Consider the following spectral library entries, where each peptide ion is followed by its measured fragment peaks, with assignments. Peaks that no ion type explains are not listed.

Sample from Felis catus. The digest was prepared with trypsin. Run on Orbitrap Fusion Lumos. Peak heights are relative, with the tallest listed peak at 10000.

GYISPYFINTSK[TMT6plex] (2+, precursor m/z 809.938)
120.080 1307 (imm(F))
136.075 3005 (imm(Y))
157.097 506 (int. SP-CO)
185.092 932 (int. SP)
193.097 2571 (a2)
201.123 2124 (int. IS)
221.092 2656 (b2)
230.169 4314 (cleaved tag)
233.128 2830 (int. PY-CO)
261.123 3494 (int. PY)
311.139 765 (int. YF)
334.175 1007 (b3)
348.154 1493 (int. SPY)
376.275 5122 (y1)
408.191 3870 (int. PYF)
421.208 757 (b4)
463.306 3147 (y2)
495.220 696 (int. SPYF)
564.354 3398 (y3)
599.838 695 (y8²⁺)
660.385 985 (y4-H2O)
661.372 911 (y4-NH3)
678.397 10000 (y4)
791.481 6914 (y5)
938.548 5205 (y6)
1101.617 1367 (y7)
1198.662 4595 (y8)
1285.694 2362 (y9)
How sure: very high, 99%

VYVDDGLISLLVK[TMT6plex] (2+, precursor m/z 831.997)
136.075 2856 (imm(Y))
183.111 165 (int. IS-H2O)
201.123 342 (int. IS)
213.159 259 (int. LV)
215.101 212 (int. VD)
227.174 386 (int. LI)
230.169 2235 (cleaved tag)
231.060 187 (int. DD)
235.143 4402 (a2)
263.138 3059 (b2)
286.139 1246 (int. DGL)
288.082 1578 (int. DDG)
296.195 279 (int. LIS-H2O)
314.207 735 (int. LIS)
330.129 369 (int. VDD)
371.227 316 (int. GLIS)
376.275 7827 (y1)
378.164 545 (int. YVD)
387.150 965 (int. VDDG)
399.220 234 (int. DGLI)
401.166 2013 (int. DDGL)
475.343 4983 (y2)
477.232 256 (b4)
493.192 555 (int. YVDD)
574.248 265 (b5-H2O)
588.427 5566 (y3)
631.273 396 (b6-H2O)
701.510 2766 (y4)
734.375 387 (a7)
744.350 275 (b7-H2O)
762.367 495 (b7)
770.533 211 (y5-H2O)
788.542 10000 (y5)
901.625 5684 (y6)
1014.709 513 (y7)
1071.730 1158 (y8)
1186.758 811 (y9)
1301.784 1523 (y10)
1400.849 552 (y11)
How sure: very high, 99%

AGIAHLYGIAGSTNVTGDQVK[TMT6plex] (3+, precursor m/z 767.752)
110.071 2136 (imm(H))
136.075 1592 (imm(Y))
230.169 5000 (cleaved tag)
376.275 10000 (y1)
422.250 1442 (a5)
450.246 2308 (b5)
475.343 6180 (y2)
563.328 3696 (b6)
603.403 4240 (y3)
718.427 2337 (y4)
726.395 2491 (b7)
775.448 8350 (y5)
783.412 2723 (b8)
876.497 9468 (y6)
896.495 5044 (b9)
967.536 3693 (b10)
1093.564 2082 (b12-H2O)
How sure: very high, 99%